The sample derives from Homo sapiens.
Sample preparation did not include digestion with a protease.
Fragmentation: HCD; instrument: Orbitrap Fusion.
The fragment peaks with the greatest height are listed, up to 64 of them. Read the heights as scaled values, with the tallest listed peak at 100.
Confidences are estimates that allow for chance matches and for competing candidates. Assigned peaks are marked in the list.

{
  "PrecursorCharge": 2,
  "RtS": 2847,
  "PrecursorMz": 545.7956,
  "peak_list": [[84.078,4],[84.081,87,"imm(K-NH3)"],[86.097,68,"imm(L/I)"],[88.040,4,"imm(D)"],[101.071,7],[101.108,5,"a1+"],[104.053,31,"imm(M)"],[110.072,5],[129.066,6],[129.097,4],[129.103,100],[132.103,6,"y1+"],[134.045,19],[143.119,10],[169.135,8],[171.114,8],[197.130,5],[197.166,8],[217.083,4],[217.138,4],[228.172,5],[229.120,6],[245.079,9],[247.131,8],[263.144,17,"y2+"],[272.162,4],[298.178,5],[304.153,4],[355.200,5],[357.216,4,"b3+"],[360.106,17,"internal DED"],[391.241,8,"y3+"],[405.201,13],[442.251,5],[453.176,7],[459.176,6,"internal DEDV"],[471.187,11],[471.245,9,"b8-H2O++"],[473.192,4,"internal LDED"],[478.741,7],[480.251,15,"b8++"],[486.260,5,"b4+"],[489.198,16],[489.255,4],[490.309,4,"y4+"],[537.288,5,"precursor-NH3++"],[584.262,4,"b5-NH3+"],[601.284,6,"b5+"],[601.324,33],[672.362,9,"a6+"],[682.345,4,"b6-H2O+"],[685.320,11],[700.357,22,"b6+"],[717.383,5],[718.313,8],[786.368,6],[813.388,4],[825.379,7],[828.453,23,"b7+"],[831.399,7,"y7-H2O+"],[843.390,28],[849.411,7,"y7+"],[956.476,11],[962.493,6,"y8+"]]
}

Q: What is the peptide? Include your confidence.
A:
* KLDEDVKMI | 0.99

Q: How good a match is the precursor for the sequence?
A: By calculation the m/z is 545.7943, which means an error of +2.4 ppm.